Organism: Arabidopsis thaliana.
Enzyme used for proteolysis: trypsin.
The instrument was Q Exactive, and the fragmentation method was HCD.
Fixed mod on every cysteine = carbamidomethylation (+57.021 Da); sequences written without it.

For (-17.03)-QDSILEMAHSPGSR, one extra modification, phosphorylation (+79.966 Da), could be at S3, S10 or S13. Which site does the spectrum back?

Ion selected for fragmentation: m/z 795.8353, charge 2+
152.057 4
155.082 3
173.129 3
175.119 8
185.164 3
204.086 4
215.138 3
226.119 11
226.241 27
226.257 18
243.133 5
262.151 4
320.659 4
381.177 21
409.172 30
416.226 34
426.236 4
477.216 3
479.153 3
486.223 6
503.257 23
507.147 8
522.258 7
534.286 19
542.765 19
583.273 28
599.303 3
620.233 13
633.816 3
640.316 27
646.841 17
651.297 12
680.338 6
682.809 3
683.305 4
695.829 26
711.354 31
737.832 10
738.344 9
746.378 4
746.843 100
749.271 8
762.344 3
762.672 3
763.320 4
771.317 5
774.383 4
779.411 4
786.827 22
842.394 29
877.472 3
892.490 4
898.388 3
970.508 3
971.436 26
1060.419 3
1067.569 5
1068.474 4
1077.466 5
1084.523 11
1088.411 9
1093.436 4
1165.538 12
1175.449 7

The peptide is (-17.03)-QDS(+79.97)ILEMAHSPGSR; the site is S3. Ion evidence (y6+ at 640.316, y7+ at 711.354 and y8+ at 842.394) fits S3, not S10. y4+ at 416.226, y7+ at 711.354 and y8+ at 842.394 can be matched with the modification on S3, but not with it on S13.

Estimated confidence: firm, 99%
Fragment ions: 155.082: PG internal; 175.119: y1+; 215.138: LE-CO internal; 243.133: LE internal; 262.151: y2+; 409.172: b4-H3PO4+; 416.226: y4+; 477.216: y9-H2O++; 479.153: a4+; 486.223: y9++; 503.257: y5+; 507.147: b4+; 522.258: b5-H3PO4+; 542.765: y10++; 599.303: y11++; 620.233: b5+; 633.816: y12-H3PO4++; 640.316: y6+; 651.297: b6-H3PO4+; 682.809: y12++; 683.305: y12++ iso1; 711.354: y7+; 746.843: parent-H3PO4++; 749.271: b6+; 786.827: parent-H2O++; 842.394: y8+; 971.436: y9+; 1060.419: a9+; 1077.466: b10-H3PO4+; 1084.523: y10+; 1088.411: b9+; 1175.449: b10+